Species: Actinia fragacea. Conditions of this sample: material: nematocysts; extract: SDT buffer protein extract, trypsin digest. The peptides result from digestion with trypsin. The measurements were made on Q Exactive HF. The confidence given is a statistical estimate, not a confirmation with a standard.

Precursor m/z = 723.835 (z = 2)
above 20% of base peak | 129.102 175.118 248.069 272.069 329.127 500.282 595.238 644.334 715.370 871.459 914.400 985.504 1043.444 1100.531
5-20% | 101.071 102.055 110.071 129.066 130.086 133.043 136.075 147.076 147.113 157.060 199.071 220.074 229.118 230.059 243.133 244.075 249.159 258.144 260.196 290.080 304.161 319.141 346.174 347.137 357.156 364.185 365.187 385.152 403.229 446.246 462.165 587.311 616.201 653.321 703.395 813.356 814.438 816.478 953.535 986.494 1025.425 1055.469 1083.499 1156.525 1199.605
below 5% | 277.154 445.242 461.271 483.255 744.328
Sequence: C[+57.0215]SVDNGVAGSPLDR
Estimated confidence: high
Calculated mass: 1445.6569 Da
Matched intensity: 57%
Backbone bonds with an ion: 11 of 13
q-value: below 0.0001
Precursor neutral mass: 1445.655 Da
Order taken from the database: C1-S2, L12-D13
Fragment ions:
- y1, 175.118
- y3, 403.229
- y4, 500.282
- y5, 587.311
- y6, 644.334
- y7, 715.370
- y8, 814.438
- y9, 871.459
- y10, 985.504
- y11, 1100.531
- y12, 1199.605
- b2, 248.069
- b3, 347.137
- b4, 462.165
- y4-NH3, 483.255
- y11-NH3, 1083.499
- b2-H2O, 230.059
- b3-H2O, 329.127
- b6-NH3, 616.201
- a1, 133.043
- a2, 220.074
- a3, 319.141
- internal-AG-CO, 101.071
- internal-AG, 129.066
- internal-LD, 229.118